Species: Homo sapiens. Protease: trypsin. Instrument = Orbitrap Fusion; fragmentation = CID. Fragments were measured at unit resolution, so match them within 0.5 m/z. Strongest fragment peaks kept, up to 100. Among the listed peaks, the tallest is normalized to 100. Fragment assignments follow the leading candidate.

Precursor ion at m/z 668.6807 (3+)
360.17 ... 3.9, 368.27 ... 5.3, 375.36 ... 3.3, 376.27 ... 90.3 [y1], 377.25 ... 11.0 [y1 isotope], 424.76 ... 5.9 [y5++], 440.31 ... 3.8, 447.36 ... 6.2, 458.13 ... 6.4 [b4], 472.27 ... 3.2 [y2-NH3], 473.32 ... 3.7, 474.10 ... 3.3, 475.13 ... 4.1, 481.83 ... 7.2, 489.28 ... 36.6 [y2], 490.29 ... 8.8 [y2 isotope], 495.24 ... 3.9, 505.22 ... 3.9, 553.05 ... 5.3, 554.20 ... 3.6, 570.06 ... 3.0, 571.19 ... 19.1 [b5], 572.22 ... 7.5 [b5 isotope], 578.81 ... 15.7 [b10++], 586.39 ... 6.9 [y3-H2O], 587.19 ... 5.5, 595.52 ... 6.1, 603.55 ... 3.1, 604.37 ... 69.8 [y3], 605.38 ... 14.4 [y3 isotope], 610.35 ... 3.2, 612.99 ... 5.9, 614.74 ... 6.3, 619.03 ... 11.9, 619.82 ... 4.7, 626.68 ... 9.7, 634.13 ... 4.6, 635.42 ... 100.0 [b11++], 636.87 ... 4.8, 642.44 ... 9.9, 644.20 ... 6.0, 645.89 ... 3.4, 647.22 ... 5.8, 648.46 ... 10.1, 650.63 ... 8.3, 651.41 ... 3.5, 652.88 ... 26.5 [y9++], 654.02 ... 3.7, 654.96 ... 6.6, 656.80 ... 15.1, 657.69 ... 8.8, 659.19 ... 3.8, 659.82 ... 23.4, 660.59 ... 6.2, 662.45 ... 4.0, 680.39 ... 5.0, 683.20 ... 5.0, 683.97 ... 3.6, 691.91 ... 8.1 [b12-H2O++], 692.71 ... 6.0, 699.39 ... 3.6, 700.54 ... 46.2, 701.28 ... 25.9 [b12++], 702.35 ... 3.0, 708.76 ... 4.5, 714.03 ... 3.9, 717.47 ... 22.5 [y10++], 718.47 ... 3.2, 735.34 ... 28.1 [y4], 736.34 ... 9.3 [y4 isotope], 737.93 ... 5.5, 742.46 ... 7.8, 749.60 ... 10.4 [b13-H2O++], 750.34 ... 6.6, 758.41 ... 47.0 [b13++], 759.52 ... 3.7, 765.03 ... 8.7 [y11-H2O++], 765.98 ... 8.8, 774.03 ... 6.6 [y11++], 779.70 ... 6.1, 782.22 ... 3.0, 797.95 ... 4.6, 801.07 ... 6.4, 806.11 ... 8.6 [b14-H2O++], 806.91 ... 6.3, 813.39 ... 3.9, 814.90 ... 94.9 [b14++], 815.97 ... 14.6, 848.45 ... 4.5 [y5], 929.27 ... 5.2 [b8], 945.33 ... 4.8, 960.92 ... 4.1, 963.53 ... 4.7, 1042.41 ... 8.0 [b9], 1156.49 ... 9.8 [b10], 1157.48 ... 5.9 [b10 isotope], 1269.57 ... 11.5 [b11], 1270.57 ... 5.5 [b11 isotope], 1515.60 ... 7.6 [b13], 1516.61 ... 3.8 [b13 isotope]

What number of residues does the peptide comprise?
15 residues.

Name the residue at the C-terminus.
Lysine, written K.

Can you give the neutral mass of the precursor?
(m/z − 1.00728) × 3 = 2003.020 Da.

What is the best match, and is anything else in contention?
{"SNQQLENDLNLMDIK(tmt)": "99%"}